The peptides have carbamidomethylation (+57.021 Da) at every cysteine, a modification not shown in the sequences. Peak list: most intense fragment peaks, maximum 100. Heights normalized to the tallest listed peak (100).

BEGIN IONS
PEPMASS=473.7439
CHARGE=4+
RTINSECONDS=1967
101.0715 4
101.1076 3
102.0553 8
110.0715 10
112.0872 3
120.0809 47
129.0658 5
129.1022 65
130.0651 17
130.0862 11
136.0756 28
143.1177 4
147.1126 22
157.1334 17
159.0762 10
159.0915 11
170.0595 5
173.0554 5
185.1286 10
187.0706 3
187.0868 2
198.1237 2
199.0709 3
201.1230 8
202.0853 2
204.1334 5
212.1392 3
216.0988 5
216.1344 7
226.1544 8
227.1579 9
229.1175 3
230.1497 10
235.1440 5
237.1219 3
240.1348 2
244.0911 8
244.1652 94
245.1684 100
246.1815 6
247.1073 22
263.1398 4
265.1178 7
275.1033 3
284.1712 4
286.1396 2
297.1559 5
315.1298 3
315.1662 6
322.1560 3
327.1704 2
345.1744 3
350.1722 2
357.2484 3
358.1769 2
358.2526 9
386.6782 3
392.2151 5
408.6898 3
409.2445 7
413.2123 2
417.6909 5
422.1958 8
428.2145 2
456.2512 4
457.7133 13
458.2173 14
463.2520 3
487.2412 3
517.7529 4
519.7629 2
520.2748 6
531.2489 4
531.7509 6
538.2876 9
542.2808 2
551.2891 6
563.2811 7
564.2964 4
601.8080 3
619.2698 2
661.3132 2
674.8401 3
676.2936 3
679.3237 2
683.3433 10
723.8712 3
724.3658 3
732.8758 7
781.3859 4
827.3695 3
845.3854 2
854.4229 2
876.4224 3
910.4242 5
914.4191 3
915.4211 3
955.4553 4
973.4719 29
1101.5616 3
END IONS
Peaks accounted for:
101.0715  Q immonium
101.1076  K immonium
102.0553  E immonium
110.0715  H immonium
120.0809  F immonium
129.1022  y1-H2O+
130.0862  y1-NH3+
136.0756  Y immonium
147.1126  y1+
157.1334  a2+
185.1286  b2+
244.0911  AGN(deam) internal
284.1712  y2+
286.1396  N(deam)AV internal
315.1298  AGN(deam)A internal
386.6782  y6-NH3++
413.2123  y3+
428.2145  b5+
487.2412  y8++
542.2808  y9-H2O++
551.2891  y9++
601.8080  y10++
674.8401  y11-NH3++
683.3433  y11++
723.8712  y12-H2O++
724.3658  y12-NH3++
732.8758  y12++
854.4229  y15++
876.4224  y7+
955.4553  y8-H2O+
973.4719  y8+
1101.5616  y9+
Top hit: LAGN(deam)AVYTKPSFTQEHK, confident, 99%
Modifications: deamidation on N4
Formula: C85H130N22O27
Theoretical neutral mass: 1890.9476 Da
Bonds covered: 10 of 16
Measured neutral mass: 1890.946 Da

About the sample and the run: This sample is of Homo sapiens origin. The sample: material: ejaculated spermatozoa. Digestion protease: trypsin. For these spectra the fragmentation method was HCD.